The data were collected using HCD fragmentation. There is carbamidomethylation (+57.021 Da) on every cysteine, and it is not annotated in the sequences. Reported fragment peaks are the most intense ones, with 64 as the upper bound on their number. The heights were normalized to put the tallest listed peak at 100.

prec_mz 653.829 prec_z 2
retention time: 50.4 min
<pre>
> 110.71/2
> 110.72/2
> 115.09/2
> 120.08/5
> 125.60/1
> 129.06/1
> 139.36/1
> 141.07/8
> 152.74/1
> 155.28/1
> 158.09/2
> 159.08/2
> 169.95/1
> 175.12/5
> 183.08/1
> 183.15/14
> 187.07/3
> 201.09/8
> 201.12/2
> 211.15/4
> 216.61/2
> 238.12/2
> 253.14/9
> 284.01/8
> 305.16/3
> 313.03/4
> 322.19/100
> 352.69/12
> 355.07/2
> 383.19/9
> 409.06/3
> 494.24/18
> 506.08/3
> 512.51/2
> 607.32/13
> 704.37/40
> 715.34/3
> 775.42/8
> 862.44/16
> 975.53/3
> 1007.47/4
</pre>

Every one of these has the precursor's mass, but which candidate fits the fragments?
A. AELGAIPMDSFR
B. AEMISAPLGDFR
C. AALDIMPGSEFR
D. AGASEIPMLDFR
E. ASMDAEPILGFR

AEMISAPLGDFR, choice B.

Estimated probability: 0.99
Peak assignments: y1 175.12 | y2 322.19 | y4 494.24 | y5 607.32 | y6 704.37 | y6++ 352.69 | y7 775.42 | y8 862.44 | y9 975.53 | b2 201.09 | y1-NH3 158.09 | y2-NH3 305.16 | b2-H2O 183.08 | int. SA-H2O 141.07 | int. SA 159.08 | int. PL-CO 183.15 | int. IS 201.12 | int. PL 211.15 | int. PLGD 383.19 | imm. F 120.08